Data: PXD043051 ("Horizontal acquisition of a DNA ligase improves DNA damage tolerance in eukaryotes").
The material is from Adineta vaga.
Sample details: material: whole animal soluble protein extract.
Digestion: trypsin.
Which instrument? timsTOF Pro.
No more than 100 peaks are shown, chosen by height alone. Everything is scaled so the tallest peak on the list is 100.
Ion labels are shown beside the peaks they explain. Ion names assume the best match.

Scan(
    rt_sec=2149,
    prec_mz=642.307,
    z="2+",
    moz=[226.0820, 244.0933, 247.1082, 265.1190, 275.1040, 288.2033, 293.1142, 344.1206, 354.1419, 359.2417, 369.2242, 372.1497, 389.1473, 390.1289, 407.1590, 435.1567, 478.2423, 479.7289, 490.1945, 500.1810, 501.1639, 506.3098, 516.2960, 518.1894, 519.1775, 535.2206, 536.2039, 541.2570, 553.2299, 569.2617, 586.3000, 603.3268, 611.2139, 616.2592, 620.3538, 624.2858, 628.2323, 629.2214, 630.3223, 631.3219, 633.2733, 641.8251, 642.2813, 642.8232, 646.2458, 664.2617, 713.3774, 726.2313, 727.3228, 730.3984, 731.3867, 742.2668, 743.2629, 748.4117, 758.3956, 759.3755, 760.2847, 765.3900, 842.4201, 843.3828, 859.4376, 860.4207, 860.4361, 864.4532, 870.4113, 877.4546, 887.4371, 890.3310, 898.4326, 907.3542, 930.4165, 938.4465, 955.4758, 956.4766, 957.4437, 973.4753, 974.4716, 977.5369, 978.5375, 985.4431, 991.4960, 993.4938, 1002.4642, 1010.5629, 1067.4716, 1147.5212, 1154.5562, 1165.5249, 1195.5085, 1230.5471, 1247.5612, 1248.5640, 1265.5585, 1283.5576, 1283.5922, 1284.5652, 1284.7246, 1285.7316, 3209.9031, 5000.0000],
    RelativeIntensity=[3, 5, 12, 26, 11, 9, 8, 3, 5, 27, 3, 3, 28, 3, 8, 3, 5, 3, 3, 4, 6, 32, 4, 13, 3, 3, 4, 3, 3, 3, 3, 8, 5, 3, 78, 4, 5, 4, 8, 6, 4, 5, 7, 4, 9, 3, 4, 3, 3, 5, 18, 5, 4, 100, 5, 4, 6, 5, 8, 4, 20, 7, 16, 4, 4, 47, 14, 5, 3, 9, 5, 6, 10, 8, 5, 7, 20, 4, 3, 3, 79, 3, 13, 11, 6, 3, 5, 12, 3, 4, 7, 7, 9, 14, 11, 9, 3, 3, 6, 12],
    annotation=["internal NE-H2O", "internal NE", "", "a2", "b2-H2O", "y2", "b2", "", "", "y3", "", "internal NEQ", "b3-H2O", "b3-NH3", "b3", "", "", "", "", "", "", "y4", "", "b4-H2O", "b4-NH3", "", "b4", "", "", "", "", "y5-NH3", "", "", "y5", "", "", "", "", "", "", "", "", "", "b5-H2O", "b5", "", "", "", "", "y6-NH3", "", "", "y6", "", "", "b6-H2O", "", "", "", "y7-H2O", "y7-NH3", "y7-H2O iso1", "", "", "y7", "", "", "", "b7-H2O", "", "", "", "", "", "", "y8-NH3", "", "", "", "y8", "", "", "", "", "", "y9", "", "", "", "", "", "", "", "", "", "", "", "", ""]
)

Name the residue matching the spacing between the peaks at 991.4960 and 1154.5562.
The distance between the peaks is 163.0602, which fits the residue mass of tyrosine (Y), 163.0633.

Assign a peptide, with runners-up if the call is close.
#1 EYNEQNFAIR, 99%
Probable co-eluting peptide: SEHSFFDVC[Carbamidomethyl]R/2 at m/z 642.28, with b3 = 354.14, y6 = 843.38, y7 = 930.42, y8 = 1067.47